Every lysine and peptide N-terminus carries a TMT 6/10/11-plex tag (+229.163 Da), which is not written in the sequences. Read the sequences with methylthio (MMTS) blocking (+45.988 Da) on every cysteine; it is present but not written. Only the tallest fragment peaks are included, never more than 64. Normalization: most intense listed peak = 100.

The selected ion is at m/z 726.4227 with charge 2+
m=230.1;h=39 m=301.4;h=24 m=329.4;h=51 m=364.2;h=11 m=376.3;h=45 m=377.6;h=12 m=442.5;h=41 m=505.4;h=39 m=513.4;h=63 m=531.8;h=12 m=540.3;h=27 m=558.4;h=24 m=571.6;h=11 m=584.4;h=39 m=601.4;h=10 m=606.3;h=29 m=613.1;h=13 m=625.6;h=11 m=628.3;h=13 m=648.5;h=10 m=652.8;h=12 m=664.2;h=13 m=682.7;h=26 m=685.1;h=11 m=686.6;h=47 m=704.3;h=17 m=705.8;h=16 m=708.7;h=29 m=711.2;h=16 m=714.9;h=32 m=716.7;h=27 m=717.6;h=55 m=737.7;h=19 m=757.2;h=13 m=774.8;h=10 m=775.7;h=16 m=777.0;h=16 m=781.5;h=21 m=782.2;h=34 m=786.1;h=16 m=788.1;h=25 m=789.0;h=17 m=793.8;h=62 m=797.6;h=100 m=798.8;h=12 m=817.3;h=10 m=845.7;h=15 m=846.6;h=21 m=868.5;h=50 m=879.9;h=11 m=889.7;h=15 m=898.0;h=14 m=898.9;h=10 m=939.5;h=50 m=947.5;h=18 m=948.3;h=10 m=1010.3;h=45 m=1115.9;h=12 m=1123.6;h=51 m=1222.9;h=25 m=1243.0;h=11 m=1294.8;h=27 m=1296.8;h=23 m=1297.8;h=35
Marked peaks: b3 513.4, precursor-H2O 2+ 717.6, y8 1123.6, b1 329.4, y5 868.5, y6 939.5, y1 376.3, y7 1010.3, b2 442.5, b4 584.4, y2 505.4, y3 606.3, a1 301.4, b6 846.6, b7 947.5
Peptide candidates:
* VLAACLTEK | 99%
Elemental formula: C58[13C]8H116N12[15N]2O17S2 | Precursor error: +1.0 ppm | Cleavages seen: 7 of 8 | Measured neutral mass: 1450.831 Da | Order taken from the database: C5-L6

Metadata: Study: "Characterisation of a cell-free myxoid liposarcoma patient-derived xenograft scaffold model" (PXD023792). Sample source (organism): Homo sapiens. The sample: material: decellularised tumour scaffold; clinical group: myxoid liposarcoma. Proteolysis was carried out with trypsin. Instrument = Orbitrap Fusion; fragmentation = CID. Fragment m/z values are accurate only to about 0.5.